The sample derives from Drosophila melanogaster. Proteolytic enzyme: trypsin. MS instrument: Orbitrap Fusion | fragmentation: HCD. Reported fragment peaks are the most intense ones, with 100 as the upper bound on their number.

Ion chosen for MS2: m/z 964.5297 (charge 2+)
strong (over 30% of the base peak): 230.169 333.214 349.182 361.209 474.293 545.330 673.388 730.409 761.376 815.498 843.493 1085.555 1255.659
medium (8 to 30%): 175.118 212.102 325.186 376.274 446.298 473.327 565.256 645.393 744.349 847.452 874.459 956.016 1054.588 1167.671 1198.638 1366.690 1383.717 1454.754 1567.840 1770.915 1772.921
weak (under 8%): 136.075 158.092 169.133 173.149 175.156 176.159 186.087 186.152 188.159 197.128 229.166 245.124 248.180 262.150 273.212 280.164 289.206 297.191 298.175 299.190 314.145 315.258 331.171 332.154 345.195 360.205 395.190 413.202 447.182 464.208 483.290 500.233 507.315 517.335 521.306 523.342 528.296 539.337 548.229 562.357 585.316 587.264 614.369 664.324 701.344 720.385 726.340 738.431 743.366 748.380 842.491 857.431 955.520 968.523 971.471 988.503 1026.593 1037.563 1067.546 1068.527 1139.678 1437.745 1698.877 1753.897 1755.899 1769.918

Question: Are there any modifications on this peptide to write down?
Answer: Yes, this peptide has a TMT 6/10/11-plex tag on the N-terminus.

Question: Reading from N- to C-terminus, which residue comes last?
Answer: R, that is, arginine.

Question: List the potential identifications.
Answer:
* (tmt)-MLAQGLPNIPVTDSSR: 99%

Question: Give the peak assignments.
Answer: tag ion = 230.169; y10+ = 1085.555; b5+ = 730.409; b1+ = 361.209; y3+ = 349.182; b6+ = 843.493; b2+ = 474.293; y7+ = 761.376; b3+ = 545.330; b4+ = 673.388; y12+ = 1255.659; a6+ = 815.498; a1+ = 333.214; b8+ = 1054.588; y14+ = 1454.754; y15+ = 1567.840; y1+ = 175.118; y7-NH3+ = 744.349; internal PN = 212.102; a2+ = 446.298; y13+ = 1383.717; a4+ = 645.393; b9+ = 1167.671; internal LPN = 325.186; p-NH3++ = 956.016; y13-NH3+ = 1366.690; y8+ = 874.459; y11+ = 1198.638; y5+ = 565.256; y10-NH3+ = 1068.527; y4+ = 464.208; a3+ = 517.335; internal PVTD = 413.202; a9+ = 1139.678; internal PV-CO = 169.133; p-H2O++ = 955.520; y9+ = 988.503; internal PVT = 298.175; internal PV = 197.128; y9-NH3+ = 971.471; y10-H2O+ = 1067.546; y3-NH3+ = 332.154; y1-NH3+ = 158.092; y2+ = 262.150; y7-H2O+ = 743.366; a8+ = 1026.593; y5-NH3+ = 548.229; y2-NH3+ = 245.124; y3-H2O+ = 331.171; y4-NH3+ = 447.182; internal QG = 186.087; internal PVTDSS = 587.264; internal PVTDS = 500.233; internal PVT-H2O = 280.164; y6+ = 664.324; internal PNIPV = 521.306; b8-NH3+ = 1037.563; y8-NH3+ = 857.431

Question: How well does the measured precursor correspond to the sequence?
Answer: Calculation gives m/z 964.5273, hence an error of +2.5 ppm.

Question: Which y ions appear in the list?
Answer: y1, y2, y3, y4, y5, y6, y7, y8, y9, y10, y11, y12, y13, y14 and y15.

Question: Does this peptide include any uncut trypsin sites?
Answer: None were missed.